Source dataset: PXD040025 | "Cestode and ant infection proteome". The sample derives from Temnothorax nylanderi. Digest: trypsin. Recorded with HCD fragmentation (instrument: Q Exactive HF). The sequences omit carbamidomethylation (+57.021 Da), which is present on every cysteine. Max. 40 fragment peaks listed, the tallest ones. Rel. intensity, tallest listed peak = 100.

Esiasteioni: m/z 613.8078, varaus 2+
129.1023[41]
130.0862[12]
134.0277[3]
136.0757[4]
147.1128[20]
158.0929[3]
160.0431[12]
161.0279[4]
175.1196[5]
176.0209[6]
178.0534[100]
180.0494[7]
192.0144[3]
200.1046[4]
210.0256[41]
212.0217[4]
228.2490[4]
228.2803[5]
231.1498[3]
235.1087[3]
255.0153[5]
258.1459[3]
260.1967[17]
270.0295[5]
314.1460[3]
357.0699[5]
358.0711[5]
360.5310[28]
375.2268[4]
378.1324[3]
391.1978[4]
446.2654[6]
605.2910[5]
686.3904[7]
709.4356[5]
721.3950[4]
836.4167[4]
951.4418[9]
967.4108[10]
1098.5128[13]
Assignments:
mz,ion
147.1128,y1
260.1967,y2
375.2268,y3
446.2654,y4
721.3950,y6
836.4167,y7
951.4418,y8
1098.5128,y9
391.1978,b3
967.4108,b8
129.1023,y1-H2O
130.0862,y1-NH3
605.2910,parent-NH3²⁺
378.1324,internal FDD
Rank 1: KFDDFQADLK
Assignment confidence: 99%
Modified residues: none
Elemental formula: C56H83N13O18
Precursor error: +2.6 ppm
Intensity explained: 35%
Bond coverage: 8 of 9
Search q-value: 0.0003
Precursor neutral mass: 1225.601 Da
Order not fixed by the main ion series: F5-Q6